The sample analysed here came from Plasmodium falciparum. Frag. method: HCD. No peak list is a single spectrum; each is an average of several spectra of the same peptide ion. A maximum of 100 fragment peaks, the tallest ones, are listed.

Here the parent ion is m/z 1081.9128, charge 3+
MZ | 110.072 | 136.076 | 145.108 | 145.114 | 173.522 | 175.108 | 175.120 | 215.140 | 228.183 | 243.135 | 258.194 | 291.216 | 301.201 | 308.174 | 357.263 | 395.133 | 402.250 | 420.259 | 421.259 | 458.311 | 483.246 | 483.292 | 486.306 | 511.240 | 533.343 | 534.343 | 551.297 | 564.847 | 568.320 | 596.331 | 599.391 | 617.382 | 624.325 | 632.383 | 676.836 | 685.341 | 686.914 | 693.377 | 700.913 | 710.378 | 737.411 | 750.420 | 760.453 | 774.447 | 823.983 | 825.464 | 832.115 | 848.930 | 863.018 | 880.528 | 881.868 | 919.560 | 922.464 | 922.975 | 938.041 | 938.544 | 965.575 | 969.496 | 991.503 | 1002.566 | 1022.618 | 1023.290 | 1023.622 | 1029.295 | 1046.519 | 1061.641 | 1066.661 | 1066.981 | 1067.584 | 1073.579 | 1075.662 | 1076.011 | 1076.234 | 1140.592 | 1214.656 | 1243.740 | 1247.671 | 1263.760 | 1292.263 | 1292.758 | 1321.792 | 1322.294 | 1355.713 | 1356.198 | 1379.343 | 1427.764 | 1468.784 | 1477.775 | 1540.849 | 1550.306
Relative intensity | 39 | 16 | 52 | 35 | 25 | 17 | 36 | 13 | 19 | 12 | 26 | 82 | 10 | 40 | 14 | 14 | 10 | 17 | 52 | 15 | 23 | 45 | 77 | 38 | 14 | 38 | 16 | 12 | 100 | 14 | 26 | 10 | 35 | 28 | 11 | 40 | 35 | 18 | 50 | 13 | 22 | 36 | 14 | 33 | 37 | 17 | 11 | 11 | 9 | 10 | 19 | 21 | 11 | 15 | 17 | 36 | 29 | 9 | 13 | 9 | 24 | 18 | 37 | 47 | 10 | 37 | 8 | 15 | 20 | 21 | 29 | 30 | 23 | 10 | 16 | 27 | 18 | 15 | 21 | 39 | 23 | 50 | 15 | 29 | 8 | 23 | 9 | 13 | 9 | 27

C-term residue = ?
Lysine, K.

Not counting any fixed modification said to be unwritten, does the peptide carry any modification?
Yes, it carries an iTRAQ 4-plex tag on the N-terminus, an iTRAQ 4-plex tag on K6, carbamidomethylation on C15, an iTRAQ 4-plex tag on K17, carbamidomethylation on C18 and an iTRAQ 4-plex tag on K21.

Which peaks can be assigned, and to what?
110.072 is imm H, 136.076 is imm Y, 145.108 is tag ion, 291.216 is y1, 308.174 is b1, 402.250 is y2-H2O, 420.259 is y2, 421.259 is b2, 483.292 is y5^2, 533.343 is y3, 534.343 is b3, 617.382 is b4-H2O, 632.383 is b8^2, 676.836 is y8-NH3^2, 685.341 is y8^2, 693.377 is y4, 700.913 is b9^2, 750.420 is b5, 774.447 is b10^2, 823.983 is b11^2, 848.930 is y11^2, 880.528 is b12^2, 922.464 is y12^2, 922.975 is y12^2 13C, 938.041 is b13^2, 938.544 is b13^2 13C, 965.575 is y5, 1002.566 is b14^2, 1022.618 is b6, 1046.519 is y14-NH3^2, 1073.579 is b15-H2O^2, 1076.234 is precursor-NH3^3, 1247.671 is y16^2, 1263.760 is b8, 1355.713 is y18^2, 1356.198 is b18^2, 1468.784 is y20^2

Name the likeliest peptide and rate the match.
- [iTRAQ4plex]-YLITDK[iTRAQ4plex]IQHFVLDEC[Carbamidomethyl]DK[iTRAQ4plex]C[Carbamidomethyl]LEK[iTRAQ4plex] (near certain, 99%)

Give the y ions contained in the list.
y1, y2, y3, y4, y5, y8, y11, y12, y16, y18 and y20.

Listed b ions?
b1, b2, b3, b5, b6, b8, b9, b10, b11, b12, b13, b14 and b18.

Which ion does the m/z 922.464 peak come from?
m/z 922.464 is labelled y12^2, which refers to the last 12 residues (FVLDECDKCLEK), charge 2+.